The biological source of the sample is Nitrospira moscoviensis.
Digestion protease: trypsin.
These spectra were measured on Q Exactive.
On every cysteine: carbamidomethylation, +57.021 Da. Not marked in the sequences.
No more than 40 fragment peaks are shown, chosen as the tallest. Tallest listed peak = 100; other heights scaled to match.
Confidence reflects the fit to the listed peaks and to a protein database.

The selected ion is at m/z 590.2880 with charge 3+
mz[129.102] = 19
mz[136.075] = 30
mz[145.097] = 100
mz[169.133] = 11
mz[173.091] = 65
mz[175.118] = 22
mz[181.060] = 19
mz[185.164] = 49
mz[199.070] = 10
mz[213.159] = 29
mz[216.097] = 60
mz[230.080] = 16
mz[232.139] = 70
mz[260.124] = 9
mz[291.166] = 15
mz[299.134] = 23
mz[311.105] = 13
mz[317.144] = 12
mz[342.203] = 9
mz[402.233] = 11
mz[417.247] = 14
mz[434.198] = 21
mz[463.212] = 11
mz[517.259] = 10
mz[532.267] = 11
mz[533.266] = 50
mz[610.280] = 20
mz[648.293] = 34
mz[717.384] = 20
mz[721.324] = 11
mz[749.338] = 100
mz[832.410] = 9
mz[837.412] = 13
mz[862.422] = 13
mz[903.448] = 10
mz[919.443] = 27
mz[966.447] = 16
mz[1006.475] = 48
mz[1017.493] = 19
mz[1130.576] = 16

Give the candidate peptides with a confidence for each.
SQIYM(+15.99)INADGKDLER (confidence 99%)

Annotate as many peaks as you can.
y1 (175.118) | y3 (417.247) | y4 (532.267) | y6 (717.384) | y7 (832.410) | y8 (903.448) | y9 (1017.493) | y10 (1130.576) | b2 (216.097) | b2-17 (199.070) | immonium Y (136.075)

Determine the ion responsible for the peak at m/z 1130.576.
That peak, m/z 1130.576, is y10: the last 10 residues (INADGKDLER), charge 1+.